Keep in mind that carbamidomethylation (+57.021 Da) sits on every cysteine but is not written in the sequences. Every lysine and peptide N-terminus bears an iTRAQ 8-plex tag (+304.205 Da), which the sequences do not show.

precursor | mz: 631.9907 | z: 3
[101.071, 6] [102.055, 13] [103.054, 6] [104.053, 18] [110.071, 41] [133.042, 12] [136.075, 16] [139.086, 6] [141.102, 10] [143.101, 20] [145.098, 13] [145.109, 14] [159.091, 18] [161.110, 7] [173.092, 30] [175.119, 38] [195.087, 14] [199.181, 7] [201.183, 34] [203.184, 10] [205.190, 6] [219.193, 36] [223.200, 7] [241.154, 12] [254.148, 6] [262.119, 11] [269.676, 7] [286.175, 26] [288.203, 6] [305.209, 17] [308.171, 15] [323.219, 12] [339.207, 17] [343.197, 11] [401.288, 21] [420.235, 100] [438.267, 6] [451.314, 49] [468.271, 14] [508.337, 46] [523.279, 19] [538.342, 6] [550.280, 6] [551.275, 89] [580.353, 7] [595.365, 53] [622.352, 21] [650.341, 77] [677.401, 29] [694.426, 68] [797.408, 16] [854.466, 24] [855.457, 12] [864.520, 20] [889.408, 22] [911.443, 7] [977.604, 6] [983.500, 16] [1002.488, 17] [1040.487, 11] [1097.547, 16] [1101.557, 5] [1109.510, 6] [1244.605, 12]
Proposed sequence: DMVFNECVGHLLR - almost certain
Modified residues: only the fixed ones
Molecular formula: C75[13C]7H132N23[15N]O23S2
Calculated mass: 1892.9544 Da
Precursor error: -2.2 ppm
Intensity explained: 60%
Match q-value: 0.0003
From protein: Glutathione synthetase (GSS, A0A411PND8)
Protein positions: 439-451
Stretches of unproven order: none
Fragment matches: 102.055 [imm. E]; 104.053 [imm. M]; 110.071 [imm. H]; 133.042 [imm. C(cam)]; 175.119 [y1]; 195.087 [internal GH]; 262.119 [internal FN]; 269.676 [y4++]; 288.203 [y2]; 305.209 [intact tag]; 308.171 [internal GHL]; 339.207 [y6-NH3++]; 401.288 [y3]; 420.235 [b1]; 523.279 [a2]; 538.342 [y4]; 551.275 [b2]; 595.365 [y5]; 622.352 [a3]; 650.341 [b3]; 677.401 [y6-NH3]; 694.426 [y6]; 797.408 [b4]; 854.466 [y7]; 911.443 [b5]; 983.500 [y8]; 1040.487 [b6]; 1097.547 [y9]; 1244.605 [y10]

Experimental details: Digestion enzyme: trypsin. Instrument for these spectra: Q Exactive.